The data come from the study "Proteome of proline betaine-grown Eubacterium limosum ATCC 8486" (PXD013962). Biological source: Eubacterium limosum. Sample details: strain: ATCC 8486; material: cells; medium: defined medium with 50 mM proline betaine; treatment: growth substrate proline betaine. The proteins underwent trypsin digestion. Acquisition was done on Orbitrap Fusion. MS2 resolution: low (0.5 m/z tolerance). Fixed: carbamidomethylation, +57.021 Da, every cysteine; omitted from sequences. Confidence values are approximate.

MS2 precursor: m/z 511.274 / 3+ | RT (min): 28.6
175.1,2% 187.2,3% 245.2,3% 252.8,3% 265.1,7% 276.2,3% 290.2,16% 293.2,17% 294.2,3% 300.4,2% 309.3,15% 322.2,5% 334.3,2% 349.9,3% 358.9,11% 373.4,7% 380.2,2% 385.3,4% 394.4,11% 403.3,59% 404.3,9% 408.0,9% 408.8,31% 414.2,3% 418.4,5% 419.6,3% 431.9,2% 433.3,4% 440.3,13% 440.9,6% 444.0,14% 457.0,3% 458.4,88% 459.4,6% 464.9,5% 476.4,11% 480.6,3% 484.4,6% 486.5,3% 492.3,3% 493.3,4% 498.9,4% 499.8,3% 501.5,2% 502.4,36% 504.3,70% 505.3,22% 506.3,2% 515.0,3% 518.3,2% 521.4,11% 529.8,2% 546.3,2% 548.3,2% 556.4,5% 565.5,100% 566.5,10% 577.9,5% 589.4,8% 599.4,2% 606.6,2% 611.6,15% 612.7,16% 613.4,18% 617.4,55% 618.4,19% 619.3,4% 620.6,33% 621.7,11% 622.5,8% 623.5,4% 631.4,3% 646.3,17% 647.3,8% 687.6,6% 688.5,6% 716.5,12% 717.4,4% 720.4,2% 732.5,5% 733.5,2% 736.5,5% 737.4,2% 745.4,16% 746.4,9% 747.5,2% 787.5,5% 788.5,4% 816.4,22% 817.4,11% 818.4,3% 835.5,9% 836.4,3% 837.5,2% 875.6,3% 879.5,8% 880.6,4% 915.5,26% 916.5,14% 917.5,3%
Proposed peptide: YEPQGAVAVITIDR [99%]
Mods: none; Calculated mass: 1530.8042 Da; Intensity explained: 64%; Bonds covered: 10 of 13; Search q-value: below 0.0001; Precursor neutral mass: 1530.800 Da
Marked peaks:
  175.1 y1
  265.1 a2
  290.2 y2
  293.2 b2
  309.3 y5++
  358.9 y6++
  394.4 y7++
  403.3 y3
  404.3 y3 13C
  408.8 b8++
  444.0 y8++
  458.4 b9++
  504.3 y4
  505.3 y4 13C
  518.3 b4
  565.5 b11++
  617.4 y5
  620.6 y12++
  646.3 b6
  647.3 b6 13C
  716.5 y6
  717.4 y6 13C
  745.4 b7
  746.4 b7 13C
  787.5 y7
  816.4 b8
  817.4 b8 13C
  915.5 b9
  916.5 b9 13C